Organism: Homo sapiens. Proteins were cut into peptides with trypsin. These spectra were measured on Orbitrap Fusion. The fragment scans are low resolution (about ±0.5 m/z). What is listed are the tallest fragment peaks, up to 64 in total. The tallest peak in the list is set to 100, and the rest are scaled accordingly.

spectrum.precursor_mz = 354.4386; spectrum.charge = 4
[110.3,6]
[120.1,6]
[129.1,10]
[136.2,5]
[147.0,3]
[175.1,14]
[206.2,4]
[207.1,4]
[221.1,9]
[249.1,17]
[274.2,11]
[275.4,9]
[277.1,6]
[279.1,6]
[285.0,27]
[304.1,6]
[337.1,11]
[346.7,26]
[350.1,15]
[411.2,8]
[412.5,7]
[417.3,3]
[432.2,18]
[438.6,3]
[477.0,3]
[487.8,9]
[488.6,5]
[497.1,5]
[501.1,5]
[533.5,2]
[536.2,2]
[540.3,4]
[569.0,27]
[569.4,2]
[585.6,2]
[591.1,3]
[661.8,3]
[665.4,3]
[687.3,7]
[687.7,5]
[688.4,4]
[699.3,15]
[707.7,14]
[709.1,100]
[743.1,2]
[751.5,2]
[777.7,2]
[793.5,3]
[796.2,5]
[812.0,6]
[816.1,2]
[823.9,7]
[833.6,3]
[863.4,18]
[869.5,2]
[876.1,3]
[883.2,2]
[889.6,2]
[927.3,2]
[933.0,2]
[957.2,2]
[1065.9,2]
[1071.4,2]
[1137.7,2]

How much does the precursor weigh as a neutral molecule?
1413.725 Da, from (m/z − 1.00728) × 4.

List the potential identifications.
#1 [Gln->pyro-Glu]-QHTLKHFEHVR, probability 0.99

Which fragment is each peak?
120.1 is immonium F, 175.1 is y1, 206.2 is y3++, 221.1 is a2, 249.1 is b2, 274.2 is y2, 350.1 is b3, 411.2 is y3, 540.3 is y4, 591.1 is b5, 687.3 is y5